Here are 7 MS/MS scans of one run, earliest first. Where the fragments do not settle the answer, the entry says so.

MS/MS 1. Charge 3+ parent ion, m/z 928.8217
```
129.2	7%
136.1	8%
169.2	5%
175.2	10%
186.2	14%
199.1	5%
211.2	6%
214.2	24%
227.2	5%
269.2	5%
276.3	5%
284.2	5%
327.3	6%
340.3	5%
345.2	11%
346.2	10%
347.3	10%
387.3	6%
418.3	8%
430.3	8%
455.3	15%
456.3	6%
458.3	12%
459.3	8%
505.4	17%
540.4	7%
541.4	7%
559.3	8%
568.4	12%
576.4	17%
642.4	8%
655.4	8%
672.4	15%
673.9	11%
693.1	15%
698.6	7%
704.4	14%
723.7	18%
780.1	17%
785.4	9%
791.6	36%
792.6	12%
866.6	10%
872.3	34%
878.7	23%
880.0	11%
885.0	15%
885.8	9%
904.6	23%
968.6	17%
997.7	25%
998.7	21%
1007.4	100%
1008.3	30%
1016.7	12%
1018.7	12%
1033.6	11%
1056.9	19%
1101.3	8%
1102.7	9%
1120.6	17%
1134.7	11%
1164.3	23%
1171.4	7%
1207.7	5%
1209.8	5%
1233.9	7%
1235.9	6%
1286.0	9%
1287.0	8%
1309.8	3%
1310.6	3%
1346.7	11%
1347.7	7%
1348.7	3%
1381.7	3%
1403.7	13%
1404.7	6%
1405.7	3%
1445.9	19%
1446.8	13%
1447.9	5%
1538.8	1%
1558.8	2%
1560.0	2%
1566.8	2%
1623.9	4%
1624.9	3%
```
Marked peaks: y1 (175.2), y6 (785.4), y8 (997.7), y9 (1134.7), y10 (1233.9), y12 (1445.9), y12++ (723.7), y13 (1558.8), y13++ (780.1), y17++ (1007.4), y22++ (1286.0), b2 (214.2), b5 (559.3), b20++ (1120.6), b5-H2O (541.4), b11-H2O (1207.7), a2 (186.2), b6 or y5 (672.4), y18++ or b19++ (1056.9), y12 isotope (1446.8), y13 isotope (1560.0)
Top candidate: NVTEDLVPIEDIPDVHPDLQKQLR as its M+1 isotope
Chance of being right: 85%
Could also be: NVTEDLVPIEDIPDVHPDLQKQ(+0.98)LR (prob. 5%)
Intensity explained: 34%
Backbone bonds with an ion: 11 of 23
Organism: Homo sapiens

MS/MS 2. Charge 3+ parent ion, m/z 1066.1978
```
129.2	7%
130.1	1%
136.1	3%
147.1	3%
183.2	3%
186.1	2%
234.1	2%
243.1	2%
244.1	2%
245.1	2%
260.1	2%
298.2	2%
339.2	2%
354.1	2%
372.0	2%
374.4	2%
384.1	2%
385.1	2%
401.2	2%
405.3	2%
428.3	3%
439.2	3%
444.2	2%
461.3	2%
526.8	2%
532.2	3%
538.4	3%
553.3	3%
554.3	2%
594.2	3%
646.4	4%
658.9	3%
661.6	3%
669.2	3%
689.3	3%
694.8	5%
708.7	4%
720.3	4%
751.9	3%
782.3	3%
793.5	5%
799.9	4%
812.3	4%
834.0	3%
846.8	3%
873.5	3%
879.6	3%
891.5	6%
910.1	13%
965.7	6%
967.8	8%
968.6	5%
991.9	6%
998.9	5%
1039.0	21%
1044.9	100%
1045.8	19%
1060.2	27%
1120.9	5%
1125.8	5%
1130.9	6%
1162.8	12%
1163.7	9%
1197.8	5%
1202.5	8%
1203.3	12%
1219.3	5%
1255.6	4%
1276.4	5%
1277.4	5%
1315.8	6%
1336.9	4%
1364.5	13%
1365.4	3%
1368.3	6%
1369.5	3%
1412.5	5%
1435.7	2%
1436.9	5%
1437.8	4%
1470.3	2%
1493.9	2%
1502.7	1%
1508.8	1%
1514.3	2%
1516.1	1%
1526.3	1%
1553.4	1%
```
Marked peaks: y1 (147.1), y2 (260.1), y3 (374.4), y4 (461.3), y5 (532.2), y6 (646.4), y11 (1197.8), y13++ (720.3), y21++ (1203.3), b8++ (538.4), b19++ (1162.8), b20++ (1219.3), b23++ (1368.3), y1-H2O (129.2), prec-H2O+++ (1060.2), immonium Y (136.1)
Top candidate: QTM(+15.99)ERERQQFEGYGLEIPDILNASNLK as its M+1 isotope
Chance of being right: 90%
Intensity explained: 20%
Backbone bonds with an ion: 12 of 26
Organism: Homo sapiens

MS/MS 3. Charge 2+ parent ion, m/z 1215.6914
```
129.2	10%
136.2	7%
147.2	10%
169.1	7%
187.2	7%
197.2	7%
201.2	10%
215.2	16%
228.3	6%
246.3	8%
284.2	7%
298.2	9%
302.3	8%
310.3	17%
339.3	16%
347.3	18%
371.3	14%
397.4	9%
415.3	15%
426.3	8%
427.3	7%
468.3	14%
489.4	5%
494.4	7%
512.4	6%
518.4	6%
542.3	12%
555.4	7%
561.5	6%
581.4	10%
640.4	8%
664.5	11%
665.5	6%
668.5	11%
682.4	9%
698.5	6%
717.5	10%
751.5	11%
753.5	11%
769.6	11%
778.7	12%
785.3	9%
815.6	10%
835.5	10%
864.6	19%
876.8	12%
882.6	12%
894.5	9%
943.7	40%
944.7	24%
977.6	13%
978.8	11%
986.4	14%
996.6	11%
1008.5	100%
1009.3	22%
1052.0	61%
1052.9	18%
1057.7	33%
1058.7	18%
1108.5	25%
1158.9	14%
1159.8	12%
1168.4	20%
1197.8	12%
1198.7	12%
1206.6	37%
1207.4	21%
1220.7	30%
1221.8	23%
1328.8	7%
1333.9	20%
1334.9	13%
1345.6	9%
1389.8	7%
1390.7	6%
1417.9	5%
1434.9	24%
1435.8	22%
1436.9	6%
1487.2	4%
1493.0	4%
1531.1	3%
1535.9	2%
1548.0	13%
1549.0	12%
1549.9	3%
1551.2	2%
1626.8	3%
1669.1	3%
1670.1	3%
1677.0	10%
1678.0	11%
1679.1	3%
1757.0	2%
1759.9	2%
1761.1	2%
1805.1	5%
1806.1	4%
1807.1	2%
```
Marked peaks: y1 (147.2), y2 (246.3), y3 (347.3), y5 (561.5), y6 (717.5), y8 (943.7), y9 (1057.7), y10 (1220.7), y11 (1333.9), y12 (1434.9), y13 (1548.0), y14 (1677.0), y15 (1805.1), y17++ (1008.5), y18++ (1052.0), y20++ (1158.9), b2 (215.2), b4 (415.3), b5 (512.4), b7 (753.5), b8 (882.6), y1-H2O (129.2), y2-H2O (228.3), y12-NH3 (1417.9), y13-NH3 (1531.1), b2-H2O (197.2), b3-H2O (310.3), b4-H2O (397.4), b5-H2O (494.4), b8-H2O (864.6), b9-H2O (977.6), a2 (187.2), prec-H2O++ (1206.6), immonium Y (136.2), y8 isotope (944.7), y9 isotope (1058.7), y10 isotope (1221.8), y11 isotope (1334.9), y12 isotope (1435.8), y13 isotope (1549.0), y14 isotope (1678.0), y15 isotope (1806.1)
Top candidate: ITISPLQELTLYNPERTITVK as its M+1 isotope
Chance of being right: 98%
Intensity explained: 59%
Backbone bonds with an ion: 18 of 20
Organism: Homo sapiens

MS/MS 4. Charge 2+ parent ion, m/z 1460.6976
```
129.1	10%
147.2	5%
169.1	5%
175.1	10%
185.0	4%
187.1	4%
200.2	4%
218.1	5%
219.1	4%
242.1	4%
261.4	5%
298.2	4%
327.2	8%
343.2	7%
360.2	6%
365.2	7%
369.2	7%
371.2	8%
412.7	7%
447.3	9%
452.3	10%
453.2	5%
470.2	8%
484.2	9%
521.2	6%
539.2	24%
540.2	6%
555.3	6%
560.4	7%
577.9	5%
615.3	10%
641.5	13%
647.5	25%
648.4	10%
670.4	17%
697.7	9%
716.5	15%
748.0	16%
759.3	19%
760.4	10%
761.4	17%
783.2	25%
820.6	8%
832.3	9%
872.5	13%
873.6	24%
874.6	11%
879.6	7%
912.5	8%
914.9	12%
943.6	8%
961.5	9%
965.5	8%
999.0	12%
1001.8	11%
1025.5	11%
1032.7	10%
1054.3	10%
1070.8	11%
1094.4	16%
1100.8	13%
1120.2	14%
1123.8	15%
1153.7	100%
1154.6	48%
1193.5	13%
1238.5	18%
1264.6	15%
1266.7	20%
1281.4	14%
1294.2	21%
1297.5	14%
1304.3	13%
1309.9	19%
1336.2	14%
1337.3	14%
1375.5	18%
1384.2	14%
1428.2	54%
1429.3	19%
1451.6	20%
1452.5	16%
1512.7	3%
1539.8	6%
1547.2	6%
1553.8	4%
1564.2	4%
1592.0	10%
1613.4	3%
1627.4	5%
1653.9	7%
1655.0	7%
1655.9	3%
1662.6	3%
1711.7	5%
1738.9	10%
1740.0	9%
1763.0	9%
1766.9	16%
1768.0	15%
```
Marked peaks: y1 (147.2), y2 (218.1), y3 (365.2), y4 (452.3), y5 (539.2), y6 (670.4), y7 (783.2), y8 (912.5), y11 (1153.7), y12 (1266.7), b2 (187.1), b6 (716.5), b10 (1094.4), b11 (1193.5), b12 (1264.6), b14 (1539.8), b15 (1653.9), b16 (1766.9), y1-H2O (129.1), y2-H2O (200.2), y5-H2O (521.2), b2-H2O (169.1), b3-H2O (298.2), a8 (832.3), a16 (1738.9), prec-H2O++ (1451.6), y5 isotope (540.2), y11 isotope (1154.6), b15 isotope (1655.0), b16 isotope (1768.0)
Top candidate: SVEERDSGSFVAFQNIPGSELMSSFAK as its M+1 isotope
Chance of being right: 99%
Intensity explained: 37%
Backbone bonds with an ion: 16 of 26
Organism: Homo sapiens

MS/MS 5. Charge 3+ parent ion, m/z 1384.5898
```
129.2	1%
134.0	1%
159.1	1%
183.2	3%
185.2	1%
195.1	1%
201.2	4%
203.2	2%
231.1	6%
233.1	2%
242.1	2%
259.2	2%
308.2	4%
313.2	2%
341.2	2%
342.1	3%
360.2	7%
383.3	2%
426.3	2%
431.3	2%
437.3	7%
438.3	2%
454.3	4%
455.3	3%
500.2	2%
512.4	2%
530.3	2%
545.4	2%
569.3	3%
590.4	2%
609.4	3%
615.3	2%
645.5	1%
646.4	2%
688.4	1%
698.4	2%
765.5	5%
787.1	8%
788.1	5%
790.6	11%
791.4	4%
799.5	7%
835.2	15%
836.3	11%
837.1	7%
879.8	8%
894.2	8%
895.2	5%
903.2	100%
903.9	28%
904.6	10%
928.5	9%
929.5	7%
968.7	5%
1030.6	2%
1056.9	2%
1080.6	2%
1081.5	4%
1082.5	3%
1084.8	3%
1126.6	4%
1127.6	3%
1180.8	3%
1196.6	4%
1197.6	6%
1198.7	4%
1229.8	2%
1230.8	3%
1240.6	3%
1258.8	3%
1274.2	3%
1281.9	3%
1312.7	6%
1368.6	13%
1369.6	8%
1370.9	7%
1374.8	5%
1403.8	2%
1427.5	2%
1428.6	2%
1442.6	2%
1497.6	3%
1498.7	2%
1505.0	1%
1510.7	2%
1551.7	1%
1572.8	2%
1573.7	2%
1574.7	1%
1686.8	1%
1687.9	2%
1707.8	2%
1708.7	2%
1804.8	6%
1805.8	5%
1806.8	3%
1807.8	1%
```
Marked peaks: y2 (233.1), y9 (1081.5), y10 (1196.6), y12 (1368.6), y13 (1497.6), y15 (1707.8), y16 (1804.8), y16++ (903.2), b4 (341.2), b5 (454.3), b6 (569.3), b7 (698.4), b9 (928.5), b11 (1126.6), b13 (1312.7), b17 (1686.8), b18++ (879.8), b17-H2O++ (835.2), b9 isotope (929.5), y9 isotope (1082.5), b11 isotope (1127.6), y12 isotope (1369.6), y13 isotope (1498.7), y15 isotope (1708.7), y16 isotope (1805.8)
Top candidate: LGLGIDEDDPTADDTSAAVTEEMPPLEGDDDTSRMEEVD as its M+1 isotope
Chance of being right: 35%
Could also be: anything else (prob. 65%)

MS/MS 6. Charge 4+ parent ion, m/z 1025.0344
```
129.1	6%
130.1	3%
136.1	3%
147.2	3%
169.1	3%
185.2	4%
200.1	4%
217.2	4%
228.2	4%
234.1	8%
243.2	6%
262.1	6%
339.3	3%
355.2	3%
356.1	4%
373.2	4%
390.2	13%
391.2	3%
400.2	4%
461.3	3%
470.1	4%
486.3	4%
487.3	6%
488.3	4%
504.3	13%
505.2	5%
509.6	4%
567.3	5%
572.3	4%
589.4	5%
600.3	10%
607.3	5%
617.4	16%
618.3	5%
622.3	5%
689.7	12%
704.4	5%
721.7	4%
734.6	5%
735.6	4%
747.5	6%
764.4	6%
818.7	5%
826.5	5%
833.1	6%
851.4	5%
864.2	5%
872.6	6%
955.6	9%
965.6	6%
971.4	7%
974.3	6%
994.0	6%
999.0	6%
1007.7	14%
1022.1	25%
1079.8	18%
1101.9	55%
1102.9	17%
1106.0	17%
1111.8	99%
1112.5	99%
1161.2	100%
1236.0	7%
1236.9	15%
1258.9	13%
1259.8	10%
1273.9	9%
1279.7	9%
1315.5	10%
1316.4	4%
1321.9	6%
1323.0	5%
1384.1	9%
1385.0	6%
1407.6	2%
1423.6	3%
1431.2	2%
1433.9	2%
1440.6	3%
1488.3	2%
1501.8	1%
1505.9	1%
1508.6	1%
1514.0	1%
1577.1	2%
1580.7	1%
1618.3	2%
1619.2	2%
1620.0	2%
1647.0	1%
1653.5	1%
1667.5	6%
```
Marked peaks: y1 (147.2), y5 (461.3), y10 (1007.7), y13++ (689.7), y21++ (1101.9), y24++ (1258.9), y25++ (1315.5), y26++ (1384.1), y27++ (1440.6), y32+++ (1111.8), b2 (262.1), b3 (390.2), b4 (504.3), b5 (617.4), b6 (764.4), y1-H2O (129.1), b3-NH3 (373.2), b4-H2O (486.3), b4-NH3 (487.3), b5-NH3 (600.3), a2 (234.1), y32-H2O+++ or y32-NH3+++ (1106.0), b3 isotope (391.2), b4 isotope (505.2), b5 isotope (618.3)
Top candidate: NFQNIFPPSATLHLSNIPPSVAEEDLRTLFANTGGTVK as its M+1 isotope
Chance of being right: 85%
Could also be: anything else (prob. 15%)
Intensity explained: 39%
Backbone bonds with an ion: 14 of 37
Organism: Homo sapiens

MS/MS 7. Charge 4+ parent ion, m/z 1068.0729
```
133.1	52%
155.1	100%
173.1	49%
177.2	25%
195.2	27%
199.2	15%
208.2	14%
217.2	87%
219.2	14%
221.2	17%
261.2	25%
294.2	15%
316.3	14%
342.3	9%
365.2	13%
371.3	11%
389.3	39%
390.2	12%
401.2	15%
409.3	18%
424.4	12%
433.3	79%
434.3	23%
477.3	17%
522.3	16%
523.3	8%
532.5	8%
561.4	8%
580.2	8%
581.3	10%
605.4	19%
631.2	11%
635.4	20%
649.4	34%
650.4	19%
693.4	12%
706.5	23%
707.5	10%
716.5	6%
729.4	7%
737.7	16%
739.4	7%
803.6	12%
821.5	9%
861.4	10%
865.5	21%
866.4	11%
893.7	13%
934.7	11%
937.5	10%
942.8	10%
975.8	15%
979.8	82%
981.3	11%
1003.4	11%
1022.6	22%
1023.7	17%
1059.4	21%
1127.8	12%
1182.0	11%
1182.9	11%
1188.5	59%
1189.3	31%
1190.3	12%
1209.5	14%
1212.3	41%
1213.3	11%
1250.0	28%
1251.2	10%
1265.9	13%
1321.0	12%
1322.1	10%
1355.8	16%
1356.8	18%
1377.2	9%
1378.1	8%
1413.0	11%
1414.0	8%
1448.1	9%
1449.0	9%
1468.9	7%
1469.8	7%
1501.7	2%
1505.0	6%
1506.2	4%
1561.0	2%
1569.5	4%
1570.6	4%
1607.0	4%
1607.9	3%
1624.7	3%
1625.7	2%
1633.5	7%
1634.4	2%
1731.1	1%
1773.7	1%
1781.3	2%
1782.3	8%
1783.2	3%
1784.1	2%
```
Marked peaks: y5++ (342.3), y11 (1356.8), y12 (1469.8), y13 (1607.0), y19++ (1127.8), y22++ (1321.0), y23++ (1377.2), y24++ (1413.0), y26++ (1505.0), y27++ (1569.5), y28++ (1633.5), y31++ (1782.3), y31+++ (1188.5), y32+++ (1212.3), y33+++ (1250.0), b2 (195.2), b3 (294.2), b4 (409.3), b5 (522.3), b6 (635.4), b7 (706.5), b8 (803.6), b2-H2O (177.2), b13-H2O (1355.8), b7 isotope (707.5), y13 isotope (1607.9)
Top candidate: GHVDILAPTVQELAALEKEAQTSFLHLGYLPN(+0.98)QLFRTF as its M+1 isotope
Chance of being right: 50%
Could also be: GHVDILAPTVQELAALEKEAQTSFLHLGYLPNQ(+0.98)LFRTF as its M+1 isotope (prob. 20%); GHVDILAPTVQELAALEKEAQTSFLHLGYLPNQLFRTF as its M+2 isotope (prob. 5%); anything else (prob. 25%)

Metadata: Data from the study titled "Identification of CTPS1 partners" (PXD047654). The sample under study is from Homo sapiens. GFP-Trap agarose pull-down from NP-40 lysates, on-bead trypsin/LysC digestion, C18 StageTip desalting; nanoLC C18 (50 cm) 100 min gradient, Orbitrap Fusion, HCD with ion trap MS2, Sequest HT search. Recorded for this sample: strain: HEK293T; material: cells; extract: GFP-Trap immunoprecipitate, on-bead tryptic digest. Peptides were produced with trypsin as the protease. The instrument was Orbitrap Fusion, and the fragmentation method was HCD. Fragment m/z values are accurate only to about 0.5.